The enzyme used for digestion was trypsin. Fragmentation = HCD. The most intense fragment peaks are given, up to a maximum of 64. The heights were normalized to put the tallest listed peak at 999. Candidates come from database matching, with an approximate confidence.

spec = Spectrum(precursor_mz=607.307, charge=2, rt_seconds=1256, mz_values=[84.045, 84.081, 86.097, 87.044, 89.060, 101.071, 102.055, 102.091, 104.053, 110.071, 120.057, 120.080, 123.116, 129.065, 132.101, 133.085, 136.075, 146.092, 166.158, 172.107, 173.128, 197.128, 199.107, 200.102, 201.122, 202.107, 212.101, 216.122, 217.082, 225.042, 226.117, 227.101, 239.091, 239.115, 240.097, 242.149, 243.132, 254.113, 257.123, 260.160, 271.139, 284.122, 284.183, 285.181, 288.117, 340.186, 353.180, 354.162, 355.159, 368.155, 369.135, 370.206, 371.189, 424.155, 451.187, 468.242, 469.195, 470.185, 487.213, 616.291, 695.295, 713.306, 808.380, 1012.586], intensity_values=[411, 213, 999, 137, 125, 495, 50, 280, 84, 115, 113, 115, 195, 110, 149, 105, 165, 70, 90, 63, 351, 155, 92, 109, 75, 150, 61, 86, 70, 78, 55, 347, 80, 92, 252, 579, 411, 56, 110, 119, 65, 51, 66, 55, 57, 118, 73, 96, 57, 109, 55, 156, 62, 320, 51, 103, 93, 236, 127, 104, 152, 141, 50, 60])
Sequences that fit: {"QAADTPEIQQL": "99%"}
PTMs: none
Monoisotopic mass: 1212.5986 Da
Matched intensity: 49%
Neutral mass: 1212.599 Da
What each peak is:
* 132.101 = y1
* 260.160 = y2
* 200.102 = b2
* 271.139 = b3
* 487.213 = b5
* 713.306 = b7
* 242.149 = y2-H2O
* 243.132 = y2-NH3
* 370.206 = y3-H2O
* 371.189 = y3-NH3
* 254.113 = b3-NH3
* 368.155 = b4-H2O
* 369.135 = b4-NH3
* 470.185 = b5-NH3
* 695.295 = b7-H2O
* 808.380 = b8-H2O
* 101.071 = a1
* 172.107 = a2
* 288.117 = internal ADT
* 340.186 = internal PEI
* 468.242 = internal PEIQ
* 84.045 = immonium E-H2O
* 86.097 = immonium L/I
* 102.055 = immonium E